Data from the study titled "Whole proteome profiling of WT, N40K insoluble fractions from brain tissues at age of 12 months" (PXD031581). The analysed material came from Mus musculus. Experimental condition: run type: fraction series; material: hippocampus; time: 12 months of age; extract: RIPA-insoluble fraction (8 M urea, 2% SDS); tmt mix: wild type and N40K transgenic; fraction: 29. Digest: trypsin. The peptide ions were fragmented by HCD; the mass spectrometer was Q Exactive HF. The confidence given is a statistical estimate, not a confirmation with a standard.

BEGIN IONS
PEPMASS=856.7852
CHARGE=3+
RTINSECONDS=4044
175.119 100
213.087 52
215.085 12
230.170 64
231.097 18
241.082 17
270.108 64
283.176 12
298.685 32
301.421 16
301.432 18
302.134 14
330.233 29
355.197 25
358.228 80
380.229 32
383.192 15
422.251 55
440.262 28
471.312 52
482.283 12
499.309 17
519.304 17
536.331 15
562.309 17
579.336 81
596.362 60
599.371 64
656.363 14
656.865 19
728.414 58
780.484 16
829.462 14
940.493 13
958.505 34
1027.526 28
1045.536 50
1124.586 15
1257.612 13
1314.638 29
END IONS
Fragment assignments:
* 175.12 = y1
* 213.09 = int(PD)
* 230.17 = whole tag
* 231.10 = int(ET)
* 270.11 = int(PDG)
* 298.69 = y5^2+
* 302.13 = int(TEA)
* 330.23 = a1
* 358.23 = b1
* 383.19 = int(PDGI)
* 422.25 = int(PPAR)
* 471.31 = b2
* 482.28 = y4-NH3
* 499.31 = y4
* 562.31 = y10-H2O^2+
* 579.34 = y5-NH3
* 596.36 = y5
* 599.37 = b3
* 656.36 = y12^2+
* 656.87 = y12^2+ isotope
* 728.41 = b4
* 780.48 = y7
* 940.49 = b6-H2O
* 958.51 = b6
* 1027.53 = b7-H2O
* 1045.54 = b7
* 1124.59 = b8-H2O
* 1257.61 = b9
* 1314.64 = b10
What it could be:
  (+229.16)-QLQEETSPDGIMTEALPPARR	98%
Calculated monoisotopic mass: 2567.3216 Da; Precursor error: +4.7 ppm; Matched intensity: 84%; Organism: Mus musculus; Neutral mass: 2567.334 Da; Stretches of unproven order: E5-T6, P8-D9, I11-E14, A15-L16, P18-R20